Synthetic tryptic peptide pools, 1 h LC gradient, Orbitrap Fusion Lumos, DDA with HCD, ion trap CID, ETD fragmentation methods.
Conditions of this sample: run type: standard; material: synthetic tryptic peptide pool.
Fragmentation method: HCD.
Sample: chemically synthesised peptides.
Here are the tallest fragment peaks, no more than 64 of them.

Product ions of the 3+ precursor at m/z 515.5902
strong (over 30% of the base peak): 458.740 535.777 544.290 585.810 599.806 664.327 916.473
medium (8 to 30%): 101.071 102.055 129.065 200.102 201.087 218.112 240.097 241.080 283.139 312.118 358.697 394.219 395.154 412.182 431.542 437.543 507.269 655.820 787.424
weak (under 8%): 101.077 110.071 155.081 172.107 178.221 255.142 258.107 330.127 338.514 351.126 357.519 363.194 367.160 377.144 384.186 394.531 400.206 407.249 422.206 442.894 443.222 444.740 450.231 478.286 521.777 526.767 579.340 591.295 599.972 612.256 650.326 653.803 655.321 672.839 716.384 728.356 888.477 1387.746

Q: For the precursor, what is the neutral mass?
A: It is 1543.749 Da, since (m/z − 1.00728) × 3 gives that value.

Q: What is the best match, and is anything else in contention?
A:
- RHLATHAEPGQEQA (very high, 99%)

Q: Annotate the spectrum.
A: 101.07: imm(Q); 102.06: imm(E); 110.07: imm(H); 155.08: internal PG; 200.10: y2-H2O+; 201.09: y2-NH3+; 218.11: y2+; 240.10: internal QE-H2O; 258.11: internal QE; 283.14: internal PGQ; 330.13: y3-NH3+; 358.70: b6++; 394.22: b7++; 407.25: b3+; 412.18: internal EPGQ; 450.23: b8-NH3++; 458.74: b8++; 478.29: b4+; 507.27: b9++; 526.77: b10-H2O++; 535.78: b10++; 579.34: b5+; 591.30: b11-NH3++; 599.81: b11++; 612.26: y6-NH3+; 655.32: b12-H2O++; 655.82: b12-NH3++; 664.33: b12++; 716.38: b6+; 728.36: b13++; 787.42: b7+; 888.48: a8+; 916.47: b8+

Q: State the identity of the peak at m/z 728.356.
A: The peak at m/z 728.356 comes from b13++, that is, the first 13 residues (RHLATHAEPGQEQ), charge 2+.

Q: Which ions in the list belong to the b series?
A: b3, b4, b5, b6, b7, b8, b9, b10, b11, b12 and b13.